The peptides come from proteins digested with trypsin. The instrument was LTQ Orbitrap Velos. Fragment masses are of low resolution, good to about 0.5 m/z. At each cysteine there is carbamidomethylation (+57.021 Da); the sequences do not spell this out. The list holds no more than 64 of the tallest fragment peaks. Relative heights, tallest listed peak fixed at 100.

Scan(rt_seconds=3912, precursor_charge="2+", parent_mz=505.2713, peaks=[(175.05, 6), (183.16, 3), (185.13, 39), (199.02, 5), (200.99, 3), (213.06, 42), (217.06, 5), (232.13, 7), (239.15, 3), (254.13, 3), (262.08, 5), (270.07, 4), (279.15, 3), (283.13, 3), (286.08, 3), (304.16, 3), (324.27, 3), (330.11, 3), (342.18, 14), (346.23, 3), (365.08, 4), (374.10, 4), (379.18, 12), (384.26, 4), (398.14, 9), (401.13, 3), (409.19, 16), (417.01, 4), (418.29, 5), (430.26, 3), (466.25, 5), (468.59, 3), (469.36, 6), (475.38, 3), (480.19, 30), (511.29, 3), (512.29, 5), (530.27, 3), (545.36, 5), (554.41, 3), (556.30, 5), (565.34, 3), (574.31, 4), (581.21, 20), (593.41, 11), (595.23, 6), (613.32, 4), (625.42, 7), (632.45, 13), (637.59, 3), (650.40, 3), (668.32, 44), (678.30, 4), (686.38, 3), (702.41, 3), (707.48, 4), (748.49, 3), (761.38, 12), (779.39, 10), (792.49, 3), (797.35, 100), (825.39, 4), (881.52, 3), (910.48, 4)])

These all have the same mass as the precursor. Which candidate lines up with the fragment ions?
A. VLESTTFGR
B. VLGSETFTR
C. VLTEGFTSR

Answer A: VLESTTFGR.

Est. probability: 99%
Annotated peaks: 175.05 = y1 +R | 232.13 = y2 +G | 379.18 = y3 +F | 480.19 = y4 +T | 581.21 = y5 +T | 668.32 = y6 +S | 797.35 = y7 +E | 910.48 = y8 +L | 213.06 = b2 +VL | 342.18 = b3 +E | 530.27 = b5 +ST | 650.40 = y6-H2O | 779.39 = y7-H2O | 512.29 = b5-H2O | 613.32 = b6-H2O | 761.38 = b7-NH3 | 185.13 = a2